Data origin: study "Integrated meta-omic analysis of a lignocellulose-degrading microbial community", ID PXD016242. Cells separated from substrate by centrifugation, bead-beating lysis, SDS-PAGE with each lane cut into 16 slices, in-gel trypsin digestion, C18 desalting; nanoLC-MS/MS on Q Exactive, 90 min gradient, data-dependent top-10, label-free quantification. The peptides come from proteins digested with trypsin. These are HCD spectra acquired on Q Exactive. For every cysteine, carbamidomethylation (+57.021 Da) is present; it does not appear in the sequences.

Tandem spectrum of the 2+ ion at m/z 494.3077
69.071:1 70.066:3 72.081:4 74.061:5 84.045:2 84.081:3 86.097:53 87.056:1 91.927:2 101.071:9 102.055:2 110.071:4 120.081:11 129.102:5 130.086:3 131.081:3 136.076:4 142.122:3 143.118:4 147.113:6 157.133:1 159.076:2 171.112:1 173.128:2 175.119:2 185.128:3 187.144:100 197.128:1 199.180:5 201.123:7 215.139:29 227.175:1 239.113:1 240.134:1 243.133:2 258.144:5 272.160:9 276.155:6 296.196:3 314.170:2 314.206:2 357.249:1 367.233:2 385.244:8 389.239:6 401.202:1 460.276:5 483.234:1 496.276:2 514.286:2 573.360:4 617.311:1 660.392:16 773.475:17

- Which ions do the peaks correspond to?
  {"y1": 147.113, "y2": 276.155, "y3": 389.239, "y4": 460.276, "y5": 573.360, "y6": 660.392, "y7": 773.475, "b2": 215.139, "y1-18": 129.102, "y1-17": 130.086, "y2-18": 258.144, "b2-18": 197.128, "a1": 74.061, "a2": 187.144, "int(LA-28)": 157.133, "int(IS-28)": 173.128, "int(LA)": 185.128, "int(LI-28)": 199.180, "int(IS)": 201.123, "int(LI)": 227.175, "int(LE)": 243.133, "int(SLA)": 272.160, "int(LIS-18)": 296.196, "int(ALE)": 314.170, "int(LIS)": 314.206, "int(ISLA)": 385.244, "E-18 immonium": 84.045, "K-17 immonium": 84.081, "L/I immonium": 86.097, "E immonium": 102.055}

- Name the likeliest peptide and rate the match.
  TLISLALEK
Confidence in the match: 99%

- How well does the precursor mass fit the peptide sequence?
  The calculated m/z comes out at 494.3079, for an error of -0.4 ppm.

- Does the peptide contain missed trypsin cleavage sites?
  None.

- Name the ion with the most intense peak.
  mz=187.144; ion=a2; description=the first 2 residues (TL), charge 1+, minus CO